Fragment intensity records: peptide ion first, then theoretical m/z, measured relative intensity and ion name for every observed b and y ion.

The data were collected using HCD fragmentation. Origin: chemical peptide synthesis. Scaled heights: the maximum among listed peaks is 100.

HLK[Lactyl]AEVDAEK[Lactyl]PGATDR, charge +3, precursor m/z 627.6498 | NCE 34
175.119 28% y1
251.150 9% b2
290.146 2% y2
308.656 19% y6++
326.177 7% b5++
391.194 2% y3
408.714 4% y7++
451.266 9% b3
462.231 4% y4
519.252 20% y5
522.303 8% b4
616.305 100% y6
651.346 13% b5
750.414 9% b6
816.421 6% y7
865.441 15% b7
936.479 9% b8
945.464 4% y8
1016.501 1% y9
1065.521 21% b9
1131.528 2% y10
1265.637 4% b10

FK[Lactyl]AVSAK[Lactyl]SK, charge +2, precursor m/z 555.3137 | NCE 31
147.113 10% y1
234.145 14% y2
303.168 2% b5++
346.203 1% y6++
348.192 48% b2
419.229 27% b3
434.261 10% y3
481.779 10% y8++
505.298 6% y4
518.297 5% b4
592.330 37% y5
605.329 1% b5
676.366 1% b6
691.398 31% y6
762.436 100% y7
962.552 10% y8
963.515 1% b8

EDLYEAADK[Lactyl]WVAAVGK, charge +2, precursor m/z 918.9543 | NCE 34
147.113 35% y1
204.134 68% y2
245.077 100% b2
303.203 31% y3
358.161 36% b3
374.240 28% y4
445.277 53% y5
521.224 7% b4
544.345 20% y6
730.425 20% y7
1045.568 15% y9
1116.605 18% y10
1187.642 20% y11
1316.684 16% y12
1479.748 28% y13
1592.832 7% y14

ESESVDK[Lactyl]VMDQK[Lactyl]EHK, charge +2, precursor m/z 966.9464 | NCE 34
147.113 23% y1
217.082 31% b2
284.172 30% y2
413.214 14% y3
433.157 13% b4
613.330 25% y4
741.389 27% y5
856.416 38% y6
987.456 100% y7
1086.525 61% y8
1286.641 38% y9
1401.668 66% y10

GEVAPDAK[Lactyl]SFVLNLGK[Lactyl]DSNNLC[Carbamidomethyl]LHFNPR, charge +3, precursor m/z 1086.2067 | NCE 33
175.119 18% y1
187.071 82% b2
272.172 47% y2
286.140 100% b3
335.675 5% y5++
357.177 17% b4
386.215 35% y3
392.217 2% y6++
533.283 48% y4
670.342 57% y5
783.426 23% y6
840.410 4% b8
872.415 5% y14++
986.997 4% b18++
1237.597 20% b22++
1402.195 7% y23++
1743.823 7% y14

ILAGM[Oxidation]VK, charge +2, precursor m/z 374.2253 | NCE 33
147.113 60% y1
227.175 1% b2
246.181 3% y2
355.234 11% b4
393.217 100% y3
634.359 16% y6

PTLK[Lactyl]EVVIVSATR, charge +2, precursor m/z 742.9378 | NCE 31
175.119 66% y1
199.108 82% b2
312.192 71% b3
420.247 5% b7++
422.766 8% y8++
434.236 33% y4
512.308 39% b4
533.304 54% y5
641.350 51% b5
646.388 84% y6
694.411 8% y12++
740.419 25% b6
745.457 100% y7
844.525 76% y8
952.571 2% b8
973.568 83% y9
1173.684 74% y10
1286.768 20% y11
1387.816 6% y12